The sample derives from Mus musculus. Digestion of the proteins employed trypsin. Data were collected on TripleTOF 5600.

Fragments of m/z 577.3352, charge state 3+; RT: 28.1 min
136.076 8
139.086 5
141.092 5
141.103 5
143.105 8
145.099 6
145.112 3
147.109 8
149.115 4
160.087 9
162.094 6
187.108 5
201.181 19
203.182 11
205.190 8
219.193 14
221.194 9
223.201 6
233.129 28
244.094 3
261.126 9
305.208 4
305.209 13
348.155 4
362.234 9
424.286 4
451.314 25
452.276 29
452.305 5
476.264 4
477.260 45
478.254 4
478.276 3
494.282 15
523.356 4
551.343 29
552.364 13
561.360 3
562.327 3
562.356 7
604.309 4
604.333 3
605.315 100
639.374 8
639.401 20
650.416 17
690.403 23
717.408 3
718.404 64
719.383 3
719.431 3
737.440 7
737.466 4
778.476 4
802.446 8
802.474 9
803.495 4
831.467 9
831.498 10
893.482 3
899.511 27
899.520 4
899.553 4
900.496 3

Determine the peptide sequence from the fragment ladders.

Taking the precursor at m/z 577.3352 with its charge of 3+, we get a neutral mass of 1728.984 Da.

Stepping through the y ions from the C-terminus, beginning from water plus a proton (19.018):
y1 451.314: +432.296 = K(+304.21)
y2 552.364: +101.050 = T
y3 639.401: +87.037 = S
y4 802.474: +163.073 = Y
y5 899.511: +97.037 = P
The gap from the last y ion to the whole peptide (MH+) is 830.48, which corresponds to a gap (residues unknown)

b series (read from the N-terminus; start 1.007, a proton):
b1 362.234: +361.227 = G with the terminal +304.21
b2 477.260: +115.026 = D
b3 605.315: +128.055 = Q
b4 718.404: +113.089 = L/I
b5 831.498: +113.094 = L/I

Matched peptide: [iTRAQ8plex]-GDQLIPYSTK[iTRAQ8plex]. Calculated mass: 1728.987 Da. Caveat: nothing in these steps tells L from I.

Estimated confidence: secure, 99%
Identified fragments: Imm-Y (136.076), PY-28 internal (233.129), DQ internal (244.094), PY internal (261.126), PYS internal (348.155), b1 (362.234), y1 (451.314), b2 (477.260), y2 (552.364), b3 (605.315), y3 (639.401), a4 (690.403), b4 (718.404), y4 (802.474), a5 (803.495), b5 (831.498), y5 (899.511)